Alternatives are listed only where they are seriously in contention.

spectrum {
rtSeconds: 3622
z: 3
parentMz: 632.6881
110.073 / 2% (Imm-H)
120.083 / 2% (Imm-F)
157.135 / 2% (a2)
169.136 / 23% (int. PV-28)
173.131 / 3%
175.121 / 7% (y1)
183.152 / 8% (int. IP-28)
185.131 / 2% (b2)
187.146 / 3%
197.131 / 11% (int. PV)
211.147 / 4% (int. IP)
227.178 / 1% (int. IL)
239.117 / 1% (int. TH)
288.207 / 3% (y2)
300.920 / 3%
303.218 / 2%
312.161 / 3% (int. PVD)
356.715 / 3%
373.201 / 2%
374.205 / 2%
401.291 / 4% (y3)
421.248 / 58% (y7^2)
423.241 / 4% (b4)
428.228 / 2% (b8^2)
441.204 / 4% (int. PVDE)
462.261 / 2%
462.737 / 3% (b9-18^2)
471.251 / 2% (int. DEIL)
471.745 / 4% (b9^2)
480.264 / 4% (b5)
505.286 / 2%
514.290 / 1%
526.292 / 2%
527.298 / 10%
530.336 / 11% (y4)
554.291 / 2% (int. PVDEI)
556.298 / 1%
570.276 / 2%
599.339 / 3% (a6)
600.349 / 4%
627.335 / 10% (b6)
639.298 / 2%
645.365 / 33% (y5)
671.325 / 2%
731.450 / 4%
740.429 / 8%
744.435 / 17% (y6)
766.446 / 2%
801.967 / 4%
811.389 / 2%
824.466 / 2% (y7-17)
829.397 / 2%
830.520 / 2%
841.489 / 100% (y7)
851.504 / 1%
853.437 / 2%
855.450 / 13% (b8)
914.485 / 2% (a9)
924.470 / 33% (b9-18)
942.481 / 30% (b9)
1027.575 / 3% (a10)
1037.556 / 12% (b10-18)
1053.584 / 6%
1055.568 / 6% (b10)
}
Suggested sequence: ALTHGFLDSIPVDEILR [0.99]
PTMs: none | Molecular formula: C86H138N22O26 | Explained intensity: 85% | Bonds covered: 13 of 16 | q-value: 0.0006 | Protein match: ATP synthase subunit alpha (atpA, A0A2R7ZYM2) | Position in protein: 439-455 | Species: Carnobacterium divergens

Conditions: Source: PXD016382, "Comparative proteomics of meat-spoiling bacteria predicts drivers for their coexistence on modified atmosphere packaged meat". Sample conditions: material: bacterial cells; medium: meat simulation medium; time: exponential growth phase. Enzymatic digestion was performed using trypsin. MS instrument: Q Exactive HF-X | fragmentation: HCD.